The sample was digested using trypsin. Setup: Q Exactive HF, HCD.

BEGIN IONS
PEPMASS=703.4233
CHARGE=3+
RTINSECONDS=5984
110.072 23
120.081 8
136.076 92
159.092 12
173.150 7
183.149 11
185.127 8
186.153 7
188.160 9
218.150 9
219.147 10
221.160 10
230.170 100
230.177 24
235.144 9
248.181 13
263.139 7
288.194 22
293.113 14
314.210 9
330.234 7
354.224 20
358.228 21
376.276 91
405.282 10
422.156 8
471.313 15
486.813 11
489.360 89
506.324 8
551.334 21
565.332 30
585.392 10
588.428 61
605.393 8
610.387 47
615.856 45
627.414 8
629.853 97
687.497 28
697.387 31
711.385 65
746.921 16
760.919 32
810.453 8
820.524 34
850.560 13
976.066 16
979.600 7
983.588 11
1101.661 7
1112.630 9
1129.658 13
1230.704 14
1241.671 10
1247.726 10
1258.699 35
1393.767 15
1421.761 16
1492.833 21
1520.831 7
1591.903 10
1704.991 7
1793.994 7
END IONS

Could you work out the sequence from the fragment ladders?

The precursor m/z of 703.4233 at charge 3+ translates to a neutral mass of 2107.248 Da.

y ions: C-terminus first, starting mass water plus a proton (19.018):
y1 376.276: +357.258 = K(+229.16)
y2 489.360: +113.084 = L/I
y3 588.428: +99.068 = V
y4 687.497: +99.069 = V
y5 850.560: +163.063 = Y
y6 979.600: +129.040 = E
Taking the last y ion from MH+ leaves 1128.66 = an unread stretch

With a proton (1.007) as the starting point, the b ladder from the N-terminus reads:
b1 358.228: +357.221 = Q with the terminal +229.16
b2 471.313: +113.085 = L/I
b3 627.414: +156.101 = R
b ion 1129.658: +502.244 = an unread stretch
b ion 1258.699: +129.041 = E
b ion 1421.761: +163.062 = Y
b ion 1520.831: +99.070 = V
Between the last b ion and the whole peptide (MH+ - H2O): 569.41 = an unread stretch

Reading, N- to C-terminus: (tmt)-QLR[gap 502.244]EYVVLK(tmt) (unresolved stretches are given as masses). L stands for leucine or isoleucine, which have the same mass.

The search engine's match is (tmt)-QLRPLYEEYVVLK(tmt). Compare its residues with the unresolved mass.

Gap 502.244 -> PLYE (502.243)
The whole peptide comes to 2107.245 Da, against 2107.248 measured.

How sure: very strong
Marked peaks: 136.08 -> imm. Y, 230.17 -> tag ion, 235.14 -> internal YV-CO, 263.14 -> internal YV, 293.11 -> internal YE, 314.21 -> b3 2+, 330.23 -> a1, 354.22 -> b4-NH3 2+, 358.23 -> b1, 376.28 -> y1, 422.16 -> internal YEE, 471.31 -> b2, 489.36 -> y2, 565.33 -> b7 2+, 588.43 -> y3, 610.39 -> b3-NH3, 627.41 -> b3, 629.85 -> b8 2+, 687.50 -> y4, 711.39 -> b9 2+, 760.92 -> b10 2+, 810.45 -> b11 2+, 820.52 -> b5-NH3, 850.56 -> y5, 979.60 -> y6, 983.59 -> b6-NH3, 1101.66 -> a7, 1112.63 -> b7-NH3, 1129.66 -> b7, 1230.70 -> a8, 1241.67 -> b8-NH3, 1258.70 -> b8, 1393.77 -> a9, 1421.76 -> b9, 1492.83 -> a10, 1520.83 -> b10